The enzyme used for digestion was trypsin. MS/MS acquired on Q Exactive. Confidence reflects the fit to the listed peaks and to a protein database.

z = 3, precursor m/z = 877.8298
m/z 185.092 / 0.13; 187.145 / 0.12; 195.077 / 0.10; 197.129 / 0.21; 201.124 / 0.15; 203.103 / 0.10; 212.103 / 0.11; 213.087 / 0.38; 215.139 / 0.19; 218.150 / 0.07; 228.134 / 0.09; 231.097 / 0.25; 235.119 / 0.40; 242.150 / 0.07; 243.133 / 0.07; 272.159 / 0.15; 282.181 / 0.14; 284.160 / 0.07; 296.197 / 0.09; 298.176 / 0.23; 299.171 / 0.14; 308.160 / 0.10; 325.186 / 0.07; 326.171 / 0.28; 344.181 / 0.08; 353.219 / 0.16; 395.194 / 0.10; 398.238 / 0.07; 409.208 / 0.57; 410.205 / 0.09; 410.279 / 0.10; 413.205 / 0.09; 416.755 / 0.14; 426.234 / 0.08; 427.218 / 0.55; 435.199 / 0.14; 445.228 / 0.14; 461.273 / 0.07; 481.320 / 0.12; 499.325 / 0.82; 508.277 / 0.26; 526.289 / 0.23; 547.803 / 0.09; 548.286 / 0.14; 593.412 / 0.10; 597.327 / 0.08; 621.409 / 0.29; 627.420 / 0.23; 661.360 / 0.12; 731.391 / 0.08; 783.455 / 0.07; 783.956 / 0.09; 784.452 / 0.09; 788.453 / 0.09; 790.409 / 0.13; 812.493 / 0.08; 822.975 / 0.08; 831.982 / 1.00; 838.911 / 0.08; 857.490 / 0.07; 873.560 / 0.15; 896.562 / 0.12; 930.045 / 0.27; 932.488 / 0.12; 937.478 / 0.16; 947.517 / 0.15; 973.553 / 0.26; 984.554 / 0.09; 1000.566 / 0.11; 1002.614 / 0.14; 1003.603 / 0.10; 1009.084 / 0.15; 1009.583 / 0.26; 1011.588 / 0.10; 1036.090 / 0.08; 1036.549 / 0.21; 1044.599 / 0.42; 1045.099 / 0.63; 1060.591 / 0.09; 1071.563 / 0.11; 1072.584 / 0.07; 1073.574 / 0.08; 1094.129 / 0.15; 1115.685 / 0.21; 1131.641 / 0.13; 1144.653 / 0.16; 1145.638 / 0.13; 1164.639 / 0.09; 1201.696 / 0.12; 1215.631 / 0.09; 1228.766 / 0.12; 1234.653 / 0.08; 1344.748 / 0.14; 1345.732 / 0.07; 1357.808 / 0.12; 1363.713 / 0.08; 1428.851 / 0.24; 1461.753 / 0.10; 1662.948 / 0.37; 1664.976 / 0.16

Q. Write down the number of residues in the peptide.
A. Residue count: 25.

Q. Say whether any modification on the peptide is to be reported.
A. No, none to report.

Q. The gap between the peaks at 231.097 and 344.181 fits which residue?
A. They sit 113.084 apart, and that matches leucine or isoleucine (L/I) (residue mass 113.084).

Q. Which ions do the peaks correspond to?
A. 831.982 is y15++, 499.325 is y5, 1045.099 is y20++ 13C, 427.218 is b4-H2O, 1044.599 is y20++, 235.119 is internal PH, 213.087 is b2-H2O, 1662.948 is y15, 326.171 is b3-H2O, 930.045 is y17++, 1009.583 is y19++ 13C, 973.553 is y18++, 231.097 is b2, 1428.851 is y13, 526.289 is b5-H2O, 627.420 is y6, 197.129 is internal PV, 1115.685 is y10, 215.139 is internal TI, 1144.653 is y22++, 353.219 is internal PALA, 1094.129 is y21++, 1009.084 is y19++, 873.560 is y8, 272.159 is internal TVA, 201.124 is y2-NH3, 548.286 is internal PHAEI, 282.181 is internal PAL, 445.228 is b4, 435.199 is internal PHAE, 185.092 is internal SP, 187.145 is internal TI-CO, 1228.766 is y11, 1357.808 is y12, 1000.566 is y19-NH3++, 410.279 is internal KPAL, 203.103 is a2, 784.452 is y14++ 13C2, 783.956 is y14++ 13C, 597.327 is b6-H2O, 344.181 is b3, 822.975 is y15-H2O++, 1036.090 is y20-NH3++, 783.455 is y14++, 284.160 is internal SPV, 218.150 is y2, 243.133 is internal EI, 242.150 is internal VAA

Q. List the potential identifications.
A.
1. ETITVAASPVPHAEILEFVKPALAK (prob. 99%)

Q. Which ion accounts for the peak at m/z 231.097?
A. The peak at m/z 231.097 is assigned to b2, which represents the first 2 residues (ET), charge 1+.

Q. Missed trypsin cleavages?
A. The peptide contains none.